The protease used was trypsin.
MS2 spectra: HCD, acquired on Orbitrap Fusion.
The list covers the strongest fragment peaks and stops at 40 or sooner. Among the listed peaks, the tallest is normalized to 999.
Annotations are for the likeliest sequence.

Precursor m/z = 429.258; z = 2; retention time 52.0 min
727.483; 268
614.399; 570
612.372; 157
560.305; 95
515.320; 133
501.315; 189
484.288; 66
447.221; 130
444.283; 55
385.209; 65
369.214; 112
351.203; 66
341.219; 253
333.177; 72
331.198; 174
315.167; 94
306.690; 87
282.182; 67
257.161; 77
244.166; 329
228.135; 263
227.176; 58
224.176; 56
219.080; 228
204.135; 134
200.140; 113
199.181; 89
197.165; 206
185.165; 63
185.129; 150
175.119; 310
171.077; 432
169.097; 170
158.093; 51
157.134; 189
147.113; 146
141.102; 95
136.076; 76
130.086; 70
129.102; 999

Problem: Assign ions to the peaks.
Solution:
ion	m/z
y1 +K	147.113
y2 +G	204.135
y3 +E	333.177
y4 +N	447.221
y5 +I	560.305
b2 +IA	185.129
y1-H2O	129.102
y1-NH3	130.086
y3-H2O	315.167
a2	157.134

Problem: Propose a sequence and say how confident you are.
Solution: IAIINEGK
Certainty: 99%
Other candidates: none

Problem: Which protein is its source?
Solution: ABC transporter, ATP-binding protein (rbsA, D5RDK3), residues 495 to 502.